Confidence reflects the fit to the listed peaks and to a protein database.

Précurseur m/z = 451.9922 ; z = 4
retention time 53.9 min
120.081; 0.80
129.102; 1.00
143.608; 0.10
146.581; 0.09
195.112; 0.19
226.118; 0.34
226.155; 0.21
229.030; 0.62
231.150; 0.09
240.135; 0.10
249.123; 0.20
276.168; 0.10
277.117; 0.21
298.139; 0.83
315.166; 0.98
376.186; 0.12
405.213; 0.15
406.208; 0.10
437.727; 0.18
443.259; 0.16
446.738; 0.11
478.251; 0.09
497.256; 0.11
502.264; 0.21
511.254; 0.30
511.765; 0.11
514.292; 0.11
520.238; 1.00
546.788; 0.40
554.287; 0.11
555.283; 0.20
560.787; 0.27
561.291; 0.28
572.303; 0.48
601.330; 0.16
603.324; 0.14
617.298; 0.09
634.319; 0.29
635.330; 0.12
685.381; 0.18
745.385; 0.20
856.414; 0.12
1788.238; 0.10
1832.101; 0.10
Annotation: {"120.081": "immonium F", "226.118": "PQ internal", "226.155": "PK internal", "249.123": "FE-CO internal", "276.168": "b2", "277.117": "FE internal", "298.139": "y3-NH3", "315.166": "y3", "376.186": "FEV internal", "405.213": "b3", "437.727": "b7-H2O++", "443.259": "y4", "446.738": "b7++", "502.264": "PKFE internal", "511.254": "b8++", "520.238": "b4", "554.287": "y5-H2O", "555.283": "y5-NH3", "560.787": "b9++", "561.291": "b9++ 13C", "572.303": "y5", "601.330": "PKFEV internal", "617.298": "b5", "685.381": "y6", "745.385": "b6"}
ID: KFEDPKFEVIEKPQA (prob. 99%)
Error: -0.6 ppm
Share of listed intensity explained: 66%
Backbone bonds with an ion: 11 of 14
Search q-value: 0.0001
From protein: ATP synthase peripheral stalk subunit F6, mitochondrial (ATP5PF, P18859)
Taxon: Homo sapiens
Observed mass: 1803.940 Da

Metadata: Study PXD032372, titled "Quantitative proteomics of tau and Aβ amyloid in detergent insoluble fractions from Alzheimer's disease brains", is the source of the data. Organism: Homo sapiens. Recorded for this sample: material: frontal cortex; clinical group: Alzheimer's disease. enzyme=Lys-N. The spectra come from Orbitrap Eclipse, and fragmentation was by HCD.